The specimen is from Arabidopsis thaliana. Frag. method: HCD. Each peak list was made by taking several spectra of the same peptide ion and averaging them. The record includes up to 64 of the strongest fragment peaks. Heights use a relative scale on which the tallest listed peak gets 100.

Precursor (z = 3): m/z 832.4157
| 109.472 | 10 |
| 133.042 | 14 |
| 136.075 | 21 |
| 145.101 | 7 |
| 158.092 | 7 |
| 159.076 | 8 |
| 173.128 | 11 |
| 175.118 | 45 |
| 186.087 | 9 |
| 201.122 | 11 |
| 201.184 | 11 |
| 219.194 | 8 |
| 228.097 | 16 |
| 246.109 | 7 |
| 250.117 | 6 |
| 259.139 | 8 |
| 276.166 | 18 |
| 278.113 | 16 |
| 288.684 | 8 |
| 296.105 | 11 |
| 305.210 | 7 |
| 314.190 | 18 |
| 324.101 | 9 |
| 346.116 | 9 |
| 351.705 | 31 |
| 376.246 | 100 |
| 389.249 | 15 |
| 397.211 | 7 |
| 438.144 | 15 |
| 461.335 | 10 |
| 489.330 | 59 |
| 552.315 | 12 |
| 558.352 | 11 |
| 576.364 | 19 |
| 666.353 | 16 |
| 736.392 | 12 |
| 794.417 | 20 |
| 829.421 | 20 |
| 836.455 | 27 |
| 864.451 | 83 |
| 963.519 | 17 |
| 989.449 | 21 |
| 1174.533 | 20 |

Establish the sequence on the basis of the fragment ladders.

From precursor m/z 832.4157 and charge 3+, the neutral mass comes to 2494.225 Da.

y ladder as read from the C-terminus, with water plus a proton (19.018) as the base:
y1 175.118: +156.100 = R
y2 276.166: +101.048 = T
y3 389.249: +113.083 = L/I
y4 552.315: +163.066 = Y
y5 666.353: +114.038 = N
y6 829.421: +163.068 = Y
y? 989.449: +160.028 = perhaps C + G (order unknown)
y? 1174.533: +185.084 = perhaps A + N, or G + Q (order unknown)
Delta mass, final y ion to intact peptide (MH+): 1320.70 = a gap of unknown composition

b ladder (N-terminus first), start = proton (1.007):
b1 376.246: +375.239 = A with the terminal +304.21
b2 489.330: +113.084 = L/I
b3 576.364: +87.034 = S
b? 736.392: +160.028 = perhaps C + G (order unknown)
b? 864.451: +128.059 = perhaps Q, or A + G (order unknown)
b? 963.519: +99.068 = V

Between the cleavages of b 963.519 and y 1174.533, by the precursor mass: 358.19 = a gap of unknown composition

Result: (itraq8)-ALS(160.028 Da)(128.059 Da)V(358.19 Da)(185.084 Da)(160.028 Da)YNYLTR, incomplete where a mass is shown. Leu and Ile weigh the same, so both are written L.

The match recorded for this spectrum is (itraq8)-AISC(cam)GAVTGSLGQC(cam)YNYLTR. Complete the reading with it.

160.028 = C(cam) (calculated 160.031)
128.059 = GA (calculated 128.059)
358.19 = TGSL (calculated 358.185)
185.084 = GQ (calculated 185.080)
160.028 = C(cam) (calculated 160.031)
Peptide mass: 2494.225 Da (calculated).

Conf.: firm
Ions assigned:
y1: 175.118
y2: 276.166
y3: 389.249
y4: 552.315
y5: 666.353
y6: 829.421
y7: 989.449
y9: 1174.533
b1: 376.246
b2: 489.330
b3: 576.364
b4: 736.392
b6: 864.451
b7: 963.519
y1-NH3: 158.092
y2-NH3: 259.139
b3-H2O: 558.352
a2: 461.335
a6: 836.455
TG internal: 159.076
IS-CO internal: 173.128
GQ internal: 186.087
IS internal: 201.122
TGS-H2O internal: 228.097
TGS internal: 246.109
YN-CO internal: 250.117
YN internal: 278.113
C(cam)Y-CO internal: 296.105
C(cam)Y internal: 324.101
GQC(cam) internal: 346.116
C(cam)YN internal: 438.144
C(cam) immonium: 133.042
Y immonium: 136.075
intact tag: 305.210